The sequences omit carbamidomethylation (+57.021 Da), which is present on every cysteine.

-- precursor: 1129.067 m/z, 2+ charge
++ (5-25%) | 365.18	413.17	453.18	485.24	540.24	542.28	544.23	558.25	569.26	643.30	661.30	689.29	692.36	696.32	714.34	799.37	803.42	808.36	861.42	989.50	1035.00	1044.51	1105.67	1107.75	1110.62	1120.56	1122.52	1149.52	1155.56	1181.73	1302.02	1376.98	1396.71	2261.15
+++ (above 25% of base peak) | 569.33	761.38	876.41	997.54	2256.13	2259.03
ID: AVANETGAFFFLIN[Deamidated]GPEIMSK (prob. 90%)
Modified residues: deamidation on N14
Elemental formula: C104H157N23O31S
Calculated mass: 2256.1137 Da
Explained intensity: 30%
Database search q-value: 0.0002
Source protein: Transitional endoplasmic reticulum ATPase (VCP, P55072)
Species: Homo sapiens
Order taken from the database: A1-E5, T6-G7, G15-I18, M19-K21
Peak identities:
ion	m/z
y3	365.18
b5	485.24
b6-NH3	569.26
b7	643.30
b8-H2O	696.32
b8	714.34
y7	761.38
b9	861.42
y8	876.41
y9	989.50
y19-H2O^2	1035.00
prec-NH3^2	1120.56
b11	1155.56
y12	1396.71

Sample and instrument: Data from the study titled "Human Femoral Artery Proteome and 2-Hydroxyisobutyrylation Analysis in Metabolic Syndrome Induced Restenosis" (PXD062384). Sample from Homo sapiens. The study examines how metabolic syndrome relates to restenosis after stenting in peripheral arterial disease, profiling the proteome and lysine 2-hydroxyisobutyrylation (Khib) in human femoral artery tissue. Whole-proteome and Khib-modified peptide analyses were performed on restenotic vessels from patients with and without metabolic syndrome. Tissue ground in liquid nitrogen, lysed in Triton X-100 buffer with protease inhibitors, acetone precipitated, trypsin digested, reduced and alkylated, desalted on Strata X SPE; Khib peptide enrichment for the modification analysis; timsTOF Pro LC-MS/MS. Cleavage enzyme: trypsin. The experiment used timsTOF Pro as its mass spectrometer. Fragments with a clear isotope pattern were recalculated as singly charged ions.